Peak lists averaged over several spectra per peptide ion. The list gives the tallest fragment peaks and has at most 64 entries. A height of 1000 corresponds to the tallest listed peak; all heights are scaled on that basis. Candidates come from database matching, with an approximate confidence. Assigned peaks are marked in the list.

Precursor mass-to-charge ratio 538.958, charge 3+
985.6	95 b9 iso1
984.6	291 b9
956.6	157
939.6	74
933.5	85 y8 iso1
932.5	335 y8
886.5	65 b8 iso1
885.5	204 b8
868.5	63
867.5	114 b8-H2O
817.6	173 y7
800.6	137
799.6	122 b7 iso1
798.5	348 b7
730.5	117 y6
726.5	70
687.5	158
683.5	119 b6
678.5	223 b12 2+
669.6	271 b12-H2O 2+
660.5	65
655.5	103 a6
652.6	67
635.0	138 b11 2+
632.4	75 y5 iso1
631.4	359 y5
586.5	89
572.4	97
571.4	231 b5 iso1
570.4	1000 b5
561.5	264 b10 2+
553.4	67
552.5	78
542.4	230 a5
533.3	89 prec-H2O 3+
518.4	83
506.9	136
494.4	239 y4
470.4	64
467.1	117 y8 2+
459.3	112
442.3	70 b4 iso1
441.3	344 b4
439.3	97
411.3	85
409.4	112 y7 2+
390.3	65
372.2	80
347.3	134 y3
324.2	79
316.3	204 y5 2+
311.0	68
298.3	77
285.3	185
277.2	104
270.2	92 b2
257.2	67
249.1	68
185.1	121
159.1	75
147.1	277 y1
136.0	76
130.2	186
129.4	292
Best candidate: RIGNELDSVHFSLK (prob. 0.99)
Modifications: none; Formula: C71H115N21O22; Monoisotopic mass: 1613.8526 Da; Order taken from the database: R1-I2, G3-N4

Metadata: Organism: Zea mays. Fragmentation was carried out by HCD. Fragment masses are of low resolution, good to about 0.5 m/z.